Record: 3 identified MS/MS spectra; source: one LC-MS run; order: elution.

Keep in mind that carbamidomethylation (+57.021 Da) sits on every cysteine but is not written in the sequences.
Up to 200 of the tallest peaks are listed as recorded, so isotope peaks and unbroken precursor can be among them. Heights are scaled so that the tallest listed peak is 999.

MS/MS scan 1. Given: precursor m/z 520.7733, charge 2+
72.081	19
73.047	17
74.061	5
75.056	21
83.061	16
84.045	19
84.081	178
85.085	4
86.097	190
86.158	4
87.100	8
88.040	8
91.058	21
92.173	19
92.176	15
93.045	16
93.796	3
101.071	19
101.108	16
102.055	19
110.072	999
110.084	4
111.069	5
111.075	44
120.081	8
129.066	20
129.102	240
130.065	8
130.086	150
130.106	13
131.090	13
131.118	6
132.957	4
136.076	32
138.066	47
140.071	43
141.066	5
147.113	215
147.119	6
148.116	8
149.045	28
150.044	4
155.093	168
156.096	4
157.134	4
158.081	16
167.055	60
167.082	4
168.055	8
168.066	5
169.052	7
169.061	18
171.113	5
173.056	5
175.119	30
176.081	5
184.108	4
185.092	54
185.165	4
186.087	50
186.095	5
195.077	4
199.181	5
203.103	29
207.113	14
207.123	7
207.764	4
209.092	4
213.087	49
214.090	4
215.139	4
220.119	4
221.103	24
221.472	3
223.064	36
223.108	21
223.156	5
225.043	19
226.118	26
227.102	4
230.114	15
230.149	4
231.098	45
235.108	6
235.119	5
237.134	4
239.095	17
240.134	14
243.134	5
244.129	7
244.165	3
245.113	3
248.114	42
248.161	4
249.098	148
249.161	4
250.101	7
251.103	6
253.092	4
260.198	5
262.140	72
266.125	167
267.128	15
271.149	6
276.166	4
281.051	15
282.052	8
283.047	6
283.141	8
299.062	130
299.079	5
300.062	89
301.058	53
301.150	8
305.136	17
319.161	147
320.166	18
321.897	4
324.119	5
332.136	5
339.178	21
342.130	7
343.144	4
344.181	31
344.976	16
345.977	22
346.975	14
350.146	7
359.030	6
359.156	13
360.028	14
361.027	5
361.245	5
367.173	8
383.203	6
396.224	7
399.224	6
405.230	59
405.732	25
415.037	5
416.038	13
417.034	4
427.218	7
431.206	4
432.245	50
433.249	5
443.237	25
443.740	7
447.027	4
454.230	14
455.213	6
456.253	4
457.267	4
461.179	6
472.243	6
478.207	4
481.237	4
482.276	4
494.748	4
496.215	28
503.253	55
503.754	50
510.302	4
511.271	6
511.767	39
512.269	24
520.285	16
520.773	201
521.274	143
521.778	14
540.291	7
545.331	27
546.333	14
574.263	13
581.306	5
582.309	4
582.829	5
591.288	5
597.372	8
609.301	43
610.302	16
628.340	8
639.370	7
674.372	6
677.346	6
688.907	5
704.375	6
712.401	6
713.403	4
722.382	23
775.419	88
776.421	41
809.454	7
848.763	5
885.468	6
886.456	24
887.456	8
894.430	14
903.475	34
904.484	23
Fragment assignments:
m/z 147.113: y1
m/z 262.140: y2
m/z 319.161: y3
m/z 432.245: y4
m/z 545.331: y5
m/z 674.372: y6
m/z 775.419: y7
m/z 903.475: y8
m/z 266.125: b2
m/z 367.173: b3
m/z 496.215: b4
m/z 609.301: b5
m/z 722.382: b6
m/z 894.430: b8
m/z 129.102: y1-18
m/z 130.086: y1-17
m/z 244.129: y2-18
m/z 245.113: y2-17
m/z 301.150: y3-18
m/z 885.468: y8-18
m/z 886.456: y8-17
m/z 443.237: y8-18^2
m/z 248.114: b2-18
m/z 249.098: b2-17
m/z 350.146: b3-17
m/z 478.207: b4-18
m/z 591.288: b5-18
m/z 704.375: b6-18
m/z 339.178: a3
m/z 581.306: a5
m/z 511.767: parent-18^2
m/z 520.773: parent^2
m/z 171.113: internal LG
m/z 173.056: internal GD
m/z 203.103: internal TE-28
m/z 213.087: internal TE-18
m/z 215.139: internal EL-28
m/z 230.114: internal QT
m/z 231.098: internal TE
m/z 243.134: internal EL
m/z 344.181: internal TEL
m/z 359.156: internal QTE
m/z 399.224: internal LLGD
m/z 457.267: internal TELL
m/z 472.243: internal QTEL
m/z 74.061: immonium T
m/z 84.045: immonium E-18
m/z 84.081: immonium K-17
m/z 86.097: immonium L/I
m/z 88.040: immonium D
m/z 101.071: immonium Q
m/z 101.108: immonium K
m/z 102.055: immonium E
m/z 110.072: immonium H
m/z 85.085: immonium K-17 isotope
m/z 87.100: immonium L/I isotope
m/z 111.075: immonium H isotope
m/z 130.106: y1-18 isotope
m/z 131.090: y1-17 isotope
m/z 148.116: y1 isotope
m/z 214.090: internal TE-18 isotope
m/z 250.101: b2-17 isotope
m/z 267.128: b2 isotope
m/z 320.166: y3 isotope
m/z 433.249: y4 isotope
m/z 443.740: y8-18^2 isotope
m/z 512.269: parent-18^2 isotope
m/z 521.274: parent^2 isotope
m/z 521.778: parent^2 2nd isotope
m/z 546.333: y5 isotope
m/z 610.302: b5 isotope
m/z 776.421: y7 isotope
m/z 887.456: y8-17 isotope
m/z 904.484: y8 isotope
Ranking: {"HQTELLGDK": 0.99}

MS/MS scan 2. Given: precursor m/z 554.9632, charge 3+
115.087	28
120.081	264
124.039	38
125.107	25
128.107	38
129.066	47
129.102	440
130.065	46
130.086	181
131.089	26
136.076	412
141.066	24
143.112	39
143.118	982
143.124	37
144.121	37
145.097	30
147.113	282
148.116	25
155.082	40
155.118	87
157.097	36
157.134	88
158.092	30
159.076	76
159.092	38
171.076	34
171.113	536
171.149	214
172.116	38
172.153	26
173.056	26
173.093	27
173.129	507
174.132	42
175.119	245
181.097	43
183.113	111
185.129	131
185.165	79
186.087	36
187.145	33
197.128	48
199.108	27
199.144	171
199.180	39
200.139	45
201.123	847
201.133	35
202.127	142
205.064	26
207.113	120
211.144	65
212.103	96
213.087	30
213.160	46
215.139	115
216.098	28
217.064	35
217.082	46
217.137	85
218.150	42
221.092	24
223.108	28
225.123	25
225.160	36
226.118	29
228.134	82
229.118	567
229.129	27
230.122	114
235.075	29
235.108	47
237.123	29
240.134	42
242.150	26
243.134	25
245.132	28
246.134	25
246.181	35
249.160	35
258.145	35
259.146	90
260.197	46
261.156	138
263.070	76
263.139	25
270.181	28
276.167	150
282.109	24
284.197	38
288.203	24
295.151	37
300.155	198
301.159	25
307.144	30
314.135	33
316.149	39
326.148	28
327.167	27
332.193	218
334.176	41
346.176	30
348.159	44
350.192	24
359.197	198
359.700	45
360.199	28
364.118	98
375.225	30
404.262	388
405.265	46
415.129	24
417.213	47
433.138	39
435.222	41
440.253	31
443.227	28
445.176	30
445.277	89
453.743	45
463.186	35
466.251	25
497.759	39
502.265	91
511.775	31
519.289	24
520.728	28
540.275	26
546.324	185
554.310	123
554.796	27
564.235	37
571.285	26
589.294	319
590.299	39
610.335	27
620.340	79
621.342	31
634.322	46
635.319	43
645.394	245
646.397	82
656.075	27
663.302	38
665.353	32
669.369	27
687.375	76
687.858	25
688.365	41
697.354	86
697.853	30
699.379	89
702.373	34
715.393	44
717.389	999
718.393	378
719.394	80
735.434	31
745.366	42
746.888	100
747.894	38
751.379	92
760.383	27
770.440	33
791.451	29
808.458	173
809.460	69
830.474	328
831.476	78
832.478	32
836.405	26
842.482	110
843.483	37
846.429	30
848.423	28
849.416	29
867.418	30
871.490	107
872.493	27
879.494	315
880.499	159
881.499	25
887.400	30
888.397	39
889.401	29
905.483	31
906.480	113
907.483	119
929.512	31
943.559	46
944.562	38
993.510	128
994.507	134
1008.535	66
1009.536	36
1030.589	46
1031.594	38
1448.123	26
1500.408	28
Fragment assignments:
m/z 147.113: y1
m/z 404.262: y3
m/z 519.289: y4
m/z 620.340: y5
m/z 717.389: y6
m/z 359.197: y6^2
m/z 830.474: y7
m/z 943.559: y8
m/z 1030.589: y9
m/z 697.354: y12^2
m/z 746.888: y13^2
m/z 171.113: b2
m/z 270.181: b3
m/z 129.102: y1-18
m/z 130.086: y1-17
m/z 502.265: y4-17
m/z 699.379: y6-18
m/z 350.192: y6-18^2
m/z 665.353: y12-64^2
m/z 143.118: a2
m/z 314.135: internal PTD
m/z 316.149: internal VTD
m/z 348.159: internal M(+15.99)SL
m/z 364.118: internal TDM(+15.99)
m/z 463.186: internal VTDM(+15.99)
m/z 571.285: internal PTDTR
m/z 131.089: y1-17 isotope
m/z 144.121: a2 isotope
m/z 148.116: y1 isotope
m/z 172.116: b2 isotope
m/z 359.700: y6^2 isotope
m/z 360.199: y6^2 2nd isotope
m/z 405.265: y3 isotope
m/z 621.342: y5 isotope
m/z 697.853: y12^2 isotope
m/z 718.393: y6 isotope
m/z 719.394: y6 2nd isotope
m/z 831.476: y7 isotope
m/z 832.478: y7 2nd isotope
m/z 944.562: y8 isotope
m/z 1031.594: y9 isotope
Ranking: {"AVVTDM(+15.99)SLLPTDTRK": 0.99}
Probably mixed in: VEAYVTIAGGK (2+), giving b2 229.118, y3 261.156, b3 300.155, y4 332.193, y5 445.277, y6 546.324, y7 645.394, y8 808.458, y9 879.494, y10 1008.535

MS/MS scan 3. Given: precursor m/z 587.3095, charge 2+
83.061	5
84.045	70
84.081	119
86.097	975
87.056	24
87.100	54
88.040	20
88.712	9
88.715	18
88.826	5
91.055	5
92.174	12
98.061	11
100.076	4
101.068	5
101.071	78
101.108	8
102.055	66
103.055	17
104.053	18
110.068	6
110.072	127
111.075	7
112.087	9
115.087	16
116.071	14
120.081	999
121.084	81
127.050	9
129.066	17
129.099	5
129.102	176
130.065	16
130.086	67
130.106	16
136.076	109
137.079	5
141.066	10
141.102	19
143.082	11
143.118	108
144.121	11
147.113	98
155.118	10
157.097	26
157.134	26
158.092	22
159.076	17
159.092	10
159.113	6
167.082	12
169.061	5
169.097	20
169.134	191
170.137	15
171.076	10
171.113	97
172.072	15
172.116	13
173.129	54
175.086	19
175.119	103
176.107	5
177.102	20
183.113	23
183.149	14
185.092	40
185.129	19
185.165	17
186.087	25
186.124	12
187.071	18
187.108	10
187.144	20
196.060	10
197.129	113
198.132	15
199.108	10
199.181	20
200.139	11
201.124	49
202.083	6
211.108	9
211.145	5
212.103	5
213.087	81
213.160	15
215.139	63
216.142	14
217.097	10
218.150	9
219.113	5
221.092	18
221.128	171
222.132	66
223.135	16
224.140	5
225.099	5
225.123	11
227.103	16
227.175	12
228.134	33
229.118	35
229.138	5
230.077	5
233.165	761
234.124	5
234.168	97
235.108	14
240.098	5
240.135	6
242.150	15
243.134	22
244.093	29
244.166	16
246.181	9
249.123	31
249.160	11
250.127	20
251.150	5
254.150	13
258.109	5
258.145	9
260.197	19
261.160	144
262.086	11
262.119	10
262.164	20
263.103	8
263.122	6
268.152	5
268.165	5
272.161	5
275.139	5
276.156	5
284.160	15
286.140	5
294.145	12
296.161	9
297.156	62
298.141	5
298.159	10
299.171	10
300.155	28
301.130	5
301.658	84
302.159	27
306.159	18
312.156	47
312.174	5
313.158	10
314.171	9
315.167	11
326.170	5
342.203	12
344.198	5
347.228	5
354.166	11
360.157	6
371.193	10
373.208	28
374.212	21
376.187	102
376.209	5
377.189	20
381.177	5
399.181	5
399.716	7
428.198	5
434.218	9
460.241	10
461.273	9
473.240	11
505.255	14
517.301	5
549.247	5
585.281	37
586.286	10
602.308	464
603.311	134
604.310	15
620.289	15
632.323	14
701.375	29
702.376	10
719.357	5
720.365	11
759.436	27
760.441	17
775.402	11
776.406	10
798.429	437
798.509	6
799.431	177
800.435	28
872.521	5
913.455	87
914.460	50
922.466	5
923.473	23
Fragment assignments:
m/z 175.119: y1
m/z 306.159: y2
m/z 434.218: y3
m/z 505.255: y4
m/z 602.308: y5
m/z 301.658: y5^2
m/z 701.375: y6
m/z 798.429: y7
m/z 399.716: y7^2
m/z 913.455: y8
m/z 261.160: b2
m/z 376.187: b3
m/z 473.240: b4
m/z 158.092: y1-17
m/z 585.281: y5-17
m/z 233.165: a2
m/z 141.102: internal PA-28
m/z 169.097: internal PA
m/z 169.134: internal PV-28
m/z 185.092: internal DP-28
m/z 197.129: internal PV
m/z 201.124: internal ID-28
m/z 213.087: internal DP
m/z 229.118: internal ID
m/z 268.165: internal VPA
m/z 297.156: internal PAQ
m/z 312.156: internal DPV
m/z 326.170: internal IDP
m/z 428.198: internal PAQM
m/z 84.045: immonium Q-17
m/z 86.097: immonium L/I
m/z 88.040: immonium D
m/z 101.071: immonium Q
m/z 104.053: immonium M
m/z 112.087: immonium R-17
m/z 120.081: immonium F
m/z 87.100: immonium L/I isotope
m/z 121.084: immonium F isotope
m/z 170.137: internal PV-28 isotope
m/z 198.132: internal PV isotope
m/z 234.168: a2 isotope
m/z 262.164: b2 isotope
m/z 298.159: internal PAQ isotope
m/z 302.159: y5^2 isotope
m/z 313.158: internal DPV isotope
m/z 377.189: b3 isotope
m/z 586.286: y5-17 isotope
m/z 603.311: y5 isotope
m/z 604.310: y5 2nd isotope
m/z 702.376: y6 isotope
m/z 799.431: y7 isotope
m/z 800.435: y7 2nd isotope
m/z 914.460: y8 isotope
Ranking: {"FIDPVPAQMR": 0.99}

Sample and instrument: Sample organism: Aliivibrio salmonicida LFI1238. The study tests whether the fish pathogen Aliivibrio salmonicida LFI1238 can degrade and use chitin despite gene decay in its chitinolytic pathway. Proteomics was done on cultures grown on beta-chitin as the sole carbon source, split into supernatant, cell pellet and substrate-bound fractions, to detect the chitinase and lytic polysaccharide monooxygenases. Conditions of this sample: strain: LFI1238; medium: minimal medium with 1% beta-chitin as sole carbon source; time: mid-exponential phase. Proteolysis: trypsin. Spectra were recorded on Q Exactive using HCD fragmentation.